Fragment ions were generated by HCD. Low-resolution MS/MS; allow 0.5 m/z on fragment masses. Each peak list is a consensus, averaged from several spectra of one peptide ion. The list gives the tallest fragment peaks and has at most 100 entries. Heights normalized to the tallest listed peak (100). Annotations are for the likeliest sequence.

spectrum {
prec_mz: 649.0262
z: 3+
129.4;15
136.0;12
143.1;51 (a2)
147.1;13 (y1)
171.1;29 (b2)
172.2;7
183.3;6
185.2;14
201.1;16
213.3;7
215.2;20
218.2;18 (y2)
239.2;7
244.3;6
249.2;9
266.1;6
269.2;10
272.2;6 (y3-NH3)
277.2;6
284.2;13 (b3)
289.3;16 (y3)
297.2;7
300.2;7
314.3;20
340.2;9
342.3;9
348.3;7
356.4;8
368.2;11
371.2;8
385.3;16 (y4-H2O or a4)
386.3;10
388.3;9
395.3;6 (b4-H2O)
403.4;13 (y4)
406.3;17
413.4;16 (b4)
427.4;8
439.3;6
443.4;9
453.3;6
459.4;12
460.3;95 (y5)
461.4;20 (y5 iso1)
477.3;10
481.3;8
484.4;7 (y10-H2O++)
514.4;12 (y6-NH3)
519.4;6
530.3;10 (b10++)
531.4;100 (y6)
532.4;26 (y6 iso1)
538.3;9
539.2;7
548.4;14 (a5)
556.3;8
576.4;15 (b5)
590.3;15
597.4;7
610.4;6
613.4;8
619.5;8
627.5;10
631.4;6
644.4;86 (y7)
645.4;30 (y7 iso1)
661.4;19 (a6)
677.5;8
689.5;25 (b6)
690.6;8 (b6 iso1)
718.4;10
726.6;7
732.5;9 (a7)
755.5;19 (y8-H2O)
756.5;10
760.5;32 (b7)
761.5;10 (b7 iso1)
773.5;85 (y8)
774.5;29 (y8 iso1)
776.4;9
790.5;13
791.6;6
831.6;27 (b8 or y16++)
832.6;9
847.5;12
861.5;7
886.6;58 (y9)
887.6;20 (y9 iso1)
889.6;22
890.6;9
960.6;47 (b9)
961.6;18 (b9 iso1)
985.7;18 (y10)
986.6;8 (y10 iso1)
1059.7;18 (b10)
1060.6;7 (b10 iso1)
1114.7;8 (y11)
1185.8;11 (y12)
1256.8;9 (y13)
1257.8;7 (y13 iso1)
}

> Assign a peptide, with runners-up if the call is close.
AVLEYLAAEVLELAGNAAK - near certain, 99%

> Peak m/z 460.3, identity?
m/z: 460.3 | Ion: y5 | Description: the last 5 residues (GNAAK), charge 1+